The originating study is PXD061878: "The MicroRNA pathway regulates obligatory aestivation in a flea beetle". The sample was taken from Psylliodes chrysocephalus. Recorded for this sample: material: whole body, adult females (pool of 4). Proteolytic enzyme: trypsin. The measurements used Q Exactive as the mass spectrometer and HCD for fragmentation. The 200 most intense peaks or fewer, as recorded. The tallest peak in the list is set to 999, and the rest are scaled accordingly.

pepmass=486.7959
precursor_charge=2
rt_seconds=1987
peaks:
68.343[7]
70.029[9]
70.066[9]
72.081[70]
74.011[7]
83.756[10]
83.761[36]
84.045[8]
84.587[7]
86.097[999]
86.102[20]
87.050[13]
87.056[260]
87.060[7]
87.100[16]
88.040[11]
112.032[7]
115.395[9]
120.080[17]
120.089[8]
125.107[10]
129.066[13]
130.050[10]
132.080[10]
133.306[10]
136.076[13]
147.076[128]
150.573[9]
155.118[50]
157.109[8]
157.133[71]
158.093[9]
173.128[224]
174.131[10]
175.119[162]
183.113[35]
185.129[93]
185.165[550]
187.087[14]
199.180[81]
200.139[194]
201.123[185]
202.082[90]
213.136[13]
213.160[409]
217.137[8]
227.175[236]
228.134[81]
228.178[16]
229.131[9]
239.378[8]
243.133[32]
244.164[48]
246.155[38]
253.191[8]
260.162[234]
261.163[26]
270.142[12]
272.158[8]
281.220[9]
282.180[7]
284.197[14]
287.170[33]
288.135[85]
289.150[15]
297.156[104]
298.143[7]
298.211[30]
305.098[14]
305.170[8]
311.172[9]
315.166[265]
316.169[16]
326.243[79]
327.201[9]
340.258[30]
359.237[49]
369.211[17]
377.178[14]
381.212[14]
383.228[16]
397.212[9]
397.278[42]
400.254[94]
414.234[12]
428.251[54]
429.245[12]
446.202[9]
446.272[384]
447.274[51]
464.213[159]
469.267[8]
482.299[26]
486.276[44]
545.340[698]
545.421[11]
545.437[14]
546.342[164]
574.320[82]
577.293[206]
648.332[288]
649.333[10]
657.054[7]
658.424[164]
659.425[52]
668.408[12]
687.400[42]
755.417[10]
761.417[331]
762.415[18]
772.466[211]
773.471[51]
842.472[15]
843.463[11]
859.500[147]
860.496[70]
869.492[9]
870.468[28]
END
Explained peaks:
m/z 175.119: y1 +R
m/z 246.155: y2 +A
m/z 359.237: y3 +L
m/z 446.272: y4 +S
m/z 545.340: y5 +V
m/z 658.424: y6 +I
m/z 772.466: y7 +N
m/z 859.500: y8 +S
m/z 201.123: b2 +LS
m/z 315.166: b3 +N
m/z 428.251: b4 +I
m/z 157.109: y1-H2O
m/z 158.093: y1-NH3
m/z 229.131: y2-NH3
m/z 429.245: y4-NH3
m/z 842.472: y8-NH3
m/z 183.113: b2-H2O
m/z 297.156: b3-H2O
m/z 298.143: b3-NH3
m/z 173.128: a2
m/z 287.170: a3
m/z 400.254: a4
m/z 157.133: int(LA-CO)
m/z 185.129: int(LA)
m/z 200.139: int(NI-CO)
m/z 202.082: int(SN)
m/z 228.134: int(NI)
m/z 272.158: int(SLA)
m/z 327.201: int(NIV)
m/z 414.234: int(SNIV)
m/z 72.081: imm. V
m/z 86.097: imm. L/I
m/z 87.056: imm. N
m/z 174.131: a2 isotope
m/z 316.169: b3 isotope
m/z 447.274: y4 isotope
m/z 546.342: y5 isotope
m/z 659.425: y6 isotope
m/z 773.471: y7 isotope
m/z 860.496: y8 isotope
First choice: LSNIVSLAR
Estimated confidence: very high, 99%
Modifications: none; Formula: C42H77N13O13; Monoisotopic mass: 971.5764 Da; Error: +0.9 ppm; Explained intensity: 57%; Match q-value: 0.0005; Protein: Succinate--CoA ligase [ADP-forming] subunit beta, mitochondrial (PSYICH_LOCUS8601, A0A9P0CZ46); Location: 426-434; Taxon: Psylliodes chrysocephalus; Residues whose order the peaks leave open: none
Looks chimeric with: LVIAISSDR [z=2] - b2 213.160, b3 326.243, y3 377.178, b4 397.278, y4 464.213, y5 577.293, y6 648.332, y7 761.417